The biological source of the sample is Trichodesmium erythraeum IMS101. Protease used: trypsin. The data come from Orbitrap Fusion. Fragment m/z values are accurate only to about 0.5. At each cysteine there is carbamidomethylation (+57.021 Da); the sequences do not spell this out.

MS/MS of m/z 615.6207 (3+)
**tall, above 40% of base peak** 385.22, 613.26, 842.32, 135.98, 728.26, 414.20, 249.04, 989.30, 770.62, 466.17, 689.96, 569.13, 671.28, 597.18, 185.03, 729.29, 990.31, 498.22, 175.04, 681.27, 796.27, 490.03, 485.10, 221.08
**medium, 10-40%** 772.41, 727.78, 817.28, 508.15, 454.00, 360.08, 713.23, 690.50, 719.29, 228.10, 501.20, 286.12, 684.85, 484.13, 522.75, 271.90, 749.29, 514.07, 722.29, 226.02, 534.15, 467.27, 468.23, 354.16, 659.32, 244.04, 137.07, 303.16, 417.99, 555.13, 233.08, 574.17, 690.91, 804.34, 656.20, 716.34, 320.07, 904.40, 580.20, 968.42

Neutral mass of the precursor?
Neutral mass: 1843.840 Da; formula: (m/z − 1.00728) × 3.

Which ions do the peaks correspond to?
ion	m/z
y1	175.04
y2	303.16
y3	466.17
y4	613.26
y5	728.26
y6	842.32
y7	989.30
b11 2+	690.50
imm Y	135.98
y5 isotope	729.29
y7 isotope	990.31

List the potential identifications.
IENEQIEFNDFYQR, probability 99%

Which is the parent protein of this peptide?
1-deoxy-D-xylulose 5-phosphate reductoisomerase (dxr, Q119E5), residues 429 to 442.

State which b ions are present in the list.
b11.

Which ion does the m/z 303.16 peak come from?
The ion observed at m/z 303.16 is y2. It represents the last 2 residues (QR), charge 1+.